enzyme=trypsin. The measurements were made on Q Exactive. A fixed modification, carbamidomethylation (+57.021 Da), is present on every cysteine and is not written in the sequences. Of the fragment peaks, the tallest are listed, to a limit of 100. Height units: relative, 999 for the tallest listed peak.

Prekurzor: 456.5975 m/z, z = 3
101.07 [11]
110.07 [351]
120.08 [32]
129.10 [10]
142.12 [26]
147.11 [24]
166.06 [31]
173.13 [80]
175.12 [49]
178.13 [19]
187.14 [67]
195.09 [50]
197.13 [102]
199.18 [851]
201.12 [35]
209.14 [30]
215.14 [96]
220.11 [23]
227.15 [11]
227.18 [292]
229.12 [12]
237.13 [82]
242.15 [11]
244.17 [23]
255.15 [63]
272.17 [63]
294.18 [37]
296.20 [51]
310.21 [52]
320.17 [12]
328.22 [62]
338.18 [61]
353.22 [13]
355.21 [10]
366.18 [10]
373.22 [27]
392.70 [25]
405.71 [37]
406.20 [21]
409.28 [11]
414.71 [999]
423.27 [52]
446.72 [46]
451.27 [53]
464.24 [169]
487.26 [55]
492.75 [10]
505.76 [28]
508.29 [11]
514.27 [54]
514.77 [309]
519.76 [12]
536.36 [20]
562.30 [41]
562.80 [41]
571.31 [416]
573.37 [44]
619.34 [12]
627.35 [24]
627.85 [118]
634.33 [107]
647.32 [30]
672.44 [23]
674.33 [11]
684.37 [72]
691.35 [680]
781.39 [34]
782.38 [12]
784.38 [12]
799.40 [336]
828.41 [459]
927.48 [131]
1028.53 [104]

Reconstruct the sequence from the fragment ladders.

In neutral form, the 3+ precursor at m/z 456.5975 has a mass of 1366.771 Da.

y series, read from the C-terminus, starting from water plus a proton (19.018):
y1 175.12: +156.10 = R
y2 272.17: +97.05 = P
y3 373.22: +101.05 = T
y4 487.26: +114.04 = N
y5 634.33: +147.07 = F
y6 691.35: +57.02 = G
y7 828.41: +137.06 = H
y8 927.48: +99.07 = V
y9 1028.53: +101.05 = T
Remainder from the last y ion to MH+: 339.25 = an unread stretch

These steps get as far as [339.25]TVHGFNTPR, leaving the gaps open.

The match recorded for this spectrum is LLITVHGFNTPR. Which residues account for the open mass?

339.25: LLI, 339.252 by calculation
Its calculated mass is 1366.772 Da, and the precursor gives 1366.771.

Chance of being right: 0.99
Peaks accounted for: {"110.07": "immonium H", "120.08": "immonium F", "173.13": "int TV-CO", "175.12": "y1", "187.14": "int IT-CO", "195.09": "int HG", "197.13": "int IT-H2O", "199.18": "a2", "201.12": "int TV", "209.14": "int VH-CO", "215.14": "int IT", "227.18": "b2", "237.13": "int VH", "255.15": "y2-NH3", "272.17": "y2", "310.21": "int LIT-H2O", "320.17": "int TVH-H2O", "328.22": "int LIT", "338.18": "int TVH", "355.21": "y3-H2O", "373.22": "y3", "405.71": "y7-H2O(2+)", "406.20": "y7-NH3(2+)", "414.71": "y7(2+)", "451.27": "int ITVH", "464.24": "y8(2+)", "487.26": "y4", "505.76": "y9-H2O(2+)", "514.77": "y9(2+)", "562.30": "y10-H2O(2+)", "562.80": "y10-H2O(2+) M+1", "571.31": "y10(2+)", "619.34": "y11-NH3(2+)", "627.85": "y11(2+)", "634.33": "y5", "674.33": "y6-NH3", "691.35": "y6", "828.41": "y7", "927.48": "y8", "1028.53": "y9"}